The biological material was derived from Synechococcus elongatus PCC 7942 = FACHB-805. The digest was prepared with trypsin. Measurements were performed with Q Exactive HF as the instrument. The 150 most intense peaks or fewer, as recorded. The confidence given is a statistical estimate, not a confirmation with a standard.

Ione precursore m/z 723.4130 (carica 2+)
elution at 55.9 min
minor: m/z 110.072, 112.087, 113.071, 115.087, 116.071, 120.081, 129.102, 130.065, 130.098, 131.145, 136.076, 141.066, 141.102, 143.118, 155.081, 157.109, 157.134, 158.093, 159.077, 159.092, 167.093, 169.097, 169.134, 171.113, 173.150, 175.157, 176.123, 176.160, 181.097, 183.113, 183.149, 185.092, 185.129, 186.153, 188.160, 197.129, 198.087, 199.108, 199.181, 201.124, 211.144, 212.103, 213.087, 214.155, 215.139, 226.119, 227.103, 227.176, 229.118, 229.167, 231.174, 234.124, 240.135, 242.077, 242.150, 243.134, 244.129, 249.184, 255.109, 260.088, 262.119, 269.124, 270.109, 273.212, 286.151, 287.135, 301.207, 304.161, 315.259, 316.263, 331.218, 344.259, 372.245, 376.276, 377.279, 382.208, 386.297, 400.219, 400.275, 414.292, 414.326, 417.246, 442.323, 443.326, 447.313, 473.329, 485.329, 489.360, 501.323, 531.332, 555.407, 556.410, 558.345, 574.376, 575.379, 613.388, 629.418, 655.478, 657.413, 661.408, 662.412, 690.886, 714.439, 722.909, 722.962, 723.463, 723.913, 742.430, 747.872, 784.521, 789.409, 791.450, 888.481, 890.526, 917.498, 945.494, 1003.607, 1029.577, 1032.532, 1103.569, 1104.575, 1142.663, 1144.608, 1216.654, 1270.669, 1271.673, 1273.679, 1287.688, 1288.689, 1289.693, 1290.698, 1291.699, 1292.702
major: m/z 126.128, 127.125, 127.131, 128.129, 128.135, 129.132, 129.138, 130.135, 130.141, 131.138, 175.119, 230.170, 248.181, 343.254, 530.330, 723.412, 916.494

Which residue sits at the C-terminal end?
R = arginine.

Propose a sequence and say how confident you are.
(+229.16)-LASGVGSDLLER
Reliability: 99%

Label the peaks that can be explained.
- Imm-R-NH3, 112.09
- reporter, 126.13
- reporter, 127.13
- reporter, 127.13
- reporter, 128.13
- reporter, 128.14
- reporter, 129.13
- reporter, 129.14
- reporter, 130.14
- reporter, 130.14
- reporter, 131.14
- reporter, 131.15
- y1-H2O+, 157.11
- y1-NH3+, 158.09
- y1+, 175.12
- y1+ 13C, 176.12
- internal SGV-H2O, 226.12
- intact tag, 230.17
- intact tag 13C, 231.17
- internal GSD-H2O, 242.08
- internal SGV, 244.13
- internal GSD, 260.09
- y2-H2O+, 286.15
- y2-NH3+, 287.14
- y2+, 304.16
- a1+, 315.26
- a1+ 13C, 316.26
- b1+, 343.25
- b1+ 13C, 344.26
- a2+, 386.30
- y3-NH3+, 400.22
- b2+, 414.29
- y3+, 417.25
- a3+, 473.33
- b3+, 501.32
- y4+, 530.33
- y4+ 13C, 531.33
- b4+, 558.35
- a5+, 629.42
- b5+, 657.41
- b6+, 714.44
- p++, 723.41
- p++ 13C, 723.91
- y7+, 789.41
- y8+, 888.48
- b8+, 916.49
- b8+ 13C, 917.50
- y9+, 945.49
- b9+, 1029.58
- y10+, 1032.53
- y11+, 1103.57
- y11+ 13C, 1104.58
- b10+, 1142.66

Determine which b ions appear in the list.
b1, b2, b3, b4, b5, b6, b8, b9 and b10.